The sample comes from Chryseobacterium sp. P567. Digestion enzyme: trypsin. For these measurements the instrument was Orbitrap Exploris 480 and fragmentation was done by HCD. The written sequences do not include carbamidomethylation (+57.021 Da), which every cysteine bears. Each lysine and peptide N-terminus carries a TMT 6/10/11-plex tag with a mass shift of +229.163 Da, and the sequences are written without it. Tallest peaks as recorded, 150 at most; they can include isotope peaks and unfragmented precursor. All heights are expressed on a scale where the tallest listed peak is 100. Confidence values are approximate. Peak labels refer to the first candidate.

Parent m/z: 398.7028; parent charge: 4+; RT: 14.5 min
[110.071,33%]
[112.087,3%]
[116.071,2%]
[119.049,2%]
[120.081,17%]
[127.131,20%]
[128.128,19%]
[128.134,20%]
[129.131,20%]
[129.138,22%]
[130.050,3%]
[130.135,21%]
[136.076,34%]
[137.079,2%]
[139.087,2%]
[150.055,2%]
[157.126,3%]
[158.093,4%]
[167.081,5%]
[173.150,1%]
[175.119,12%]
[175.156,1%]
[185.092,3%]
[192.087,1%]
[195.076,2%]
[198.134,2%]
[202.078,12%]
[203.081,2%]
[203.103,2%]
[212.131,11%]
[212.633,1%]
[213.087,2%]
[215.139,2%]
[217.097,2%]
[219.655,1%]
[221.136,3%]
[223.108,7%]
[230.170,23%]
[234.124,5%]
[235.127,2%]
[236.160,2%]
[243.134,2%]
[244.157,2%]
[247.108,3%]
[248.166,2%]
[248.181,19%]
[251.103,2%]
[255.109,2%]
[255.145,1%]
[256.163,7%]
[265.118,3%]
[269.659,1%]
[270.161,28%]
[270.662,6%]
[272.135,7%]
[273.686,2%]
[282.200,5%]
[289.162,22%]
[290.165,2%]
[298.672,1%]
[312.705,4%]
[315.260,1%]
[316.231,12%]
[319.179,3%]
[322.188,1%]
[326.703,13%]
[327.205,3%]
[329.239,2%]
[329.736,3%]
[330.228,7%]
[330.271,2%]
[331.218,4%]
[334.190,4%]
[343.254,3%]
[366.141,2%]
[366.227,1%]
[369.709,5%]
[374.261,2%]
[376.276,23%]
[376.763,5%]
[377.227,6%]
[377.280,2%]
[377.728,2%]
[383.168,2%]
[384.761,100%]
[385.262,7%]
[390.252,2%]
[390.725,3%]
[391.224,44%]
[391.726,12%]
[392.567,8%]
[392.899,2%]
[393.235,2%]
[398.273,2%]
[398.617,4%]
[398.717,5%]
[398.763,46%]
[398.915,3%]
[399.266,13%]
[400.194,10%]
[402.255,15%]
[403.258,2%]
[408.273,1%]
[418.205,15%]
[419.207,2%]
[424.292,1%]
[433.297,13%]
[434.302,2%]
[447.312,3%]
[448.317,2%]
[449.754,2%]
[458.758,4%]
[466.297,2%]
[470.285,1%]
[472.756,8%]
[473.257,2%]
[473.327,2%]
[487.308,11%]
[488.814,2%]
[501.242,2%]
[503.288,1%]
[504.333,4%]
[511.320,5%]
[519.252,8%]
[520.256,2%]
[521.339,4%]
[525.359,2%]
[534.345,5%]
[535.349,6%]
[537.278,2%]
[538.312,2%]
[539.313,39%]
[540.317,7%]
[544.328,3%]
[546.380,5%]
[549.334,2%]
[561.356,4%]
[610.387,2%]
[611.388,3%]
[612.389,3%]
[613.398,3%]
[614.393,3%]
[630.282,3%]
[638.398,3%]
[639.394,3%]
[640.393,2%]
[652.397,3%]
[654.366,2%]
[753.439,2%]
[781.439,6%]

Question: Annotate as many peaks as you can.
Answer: 175.119 = y1 +R, 289.162 = y2 +N, 418.205 = y3 +E, 519.252 = y4 +T, 331.218 = b1 +T, 402.255 = b2 +A, 539.313 = b3 +H, 270.161 = b3 2+, 652.397 = b4 +I, 326.703 = b4 2+, 781.439 = b5 +E, 391.224 = b5 2+, 472.756 = b6 2+ +Y, 537.278 = b7 2+ +E, 158.093 = y1-NH3, 272.135 = y2-NH3, 400.194 = y3-H2O, 501.242 = y4-H2O, 630.282 = y5-H2O, 374.261 = a2, 511.320 = a3, 215.139 = internal IE-CO, 243.134 = internal IE, 322.188 = internal AHI, 110.071 = imm(H), 112.087 = imm(R-NH3), 136.076 = imm(Y), 230.170 = intact tag, 127.131 = reporter ion, 128.128 = reporter ion, 128.134 = reporter ion, 129.131 = reporter ion, 129.138 = reporter ion, 130.135 = reporter ion, 137.079 = imm(Y) iso1, 270.662 = b3 2+ iso1, 290.165 = y2 iso1, 327.205 = b4 2+ iso1, 391.726 = b5 2+ iso1, 403.258 = b2 iso1, 419.207 = y3 iso1, 473.257 = b6 2+ iso1, 520.256 = y4 iso1, 540.317 = b3 iso1

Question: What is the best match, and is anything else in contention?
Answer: TAHIEYETENR, 99%

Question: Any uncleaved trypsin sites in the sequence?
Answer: No site was missed.

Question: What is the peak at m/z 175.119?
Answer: The ion y1 gives the peak at m/z 175.119; it corresponds to the last residue (R), charge 1+.